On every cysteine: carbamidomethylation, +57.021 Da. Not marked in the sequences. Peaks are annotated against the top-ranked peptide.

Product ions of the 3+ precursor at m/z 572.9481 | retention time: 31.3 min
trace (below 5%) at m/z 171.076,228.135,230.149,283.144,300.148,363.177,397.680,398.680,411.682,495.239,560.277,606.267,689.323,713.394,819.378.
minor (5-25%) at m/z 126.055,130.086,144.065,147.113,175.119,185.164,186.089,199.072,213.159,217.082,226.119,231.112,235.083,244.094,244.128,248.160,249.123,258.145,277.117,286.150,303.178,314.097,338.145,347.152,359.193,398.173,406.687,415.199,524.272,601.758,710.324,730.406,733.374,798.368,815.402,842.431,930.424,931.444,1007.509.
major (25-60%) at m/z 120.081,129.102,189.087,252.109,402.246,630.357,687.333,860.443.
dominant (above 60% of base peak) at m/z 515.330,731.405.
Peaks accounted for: 731.405 -> y6, 515.330 -> y4, 630.357 -> y5, 120.081 -> imm. F, 402.246 -> y3, 252.109 -> b2, 860.443 -> y7, 189.087 -> TD-CO internal, 175.119 -> y1, 235.083 -> b2-NH3, 842.431 -> y7-H2O, 303.178 -> y2, 217.082 -> TD internal, 277.117 -> FE internal, 1007.509 -> y8, 199.072 -> TD-H2O internal, 286.150 -> y2-NH3, 601.758 -> b10++, 249.123 -> FE-CO internal, 710.324 -> b6, 733.374 -> y12++, 213.159 -> IV internal, 185.164 -> IV-CO internal, 244.128 -> KD internal, 347.152 -> b6-NH3++, 713.394 -> y6-H2O, 363.177 -> b3-NH3, 228.135 -> VQ internal
Top hit: NHKDSQFETDIVQR
ID confidence: very strong
Mods: none
Mass error: -0.1 ppm
Bond coverage: 9 of 13

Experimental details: Sample origin: Homo sapiens. The proteins had been digested by trypsin. The peptide ions were fragmented by HCD.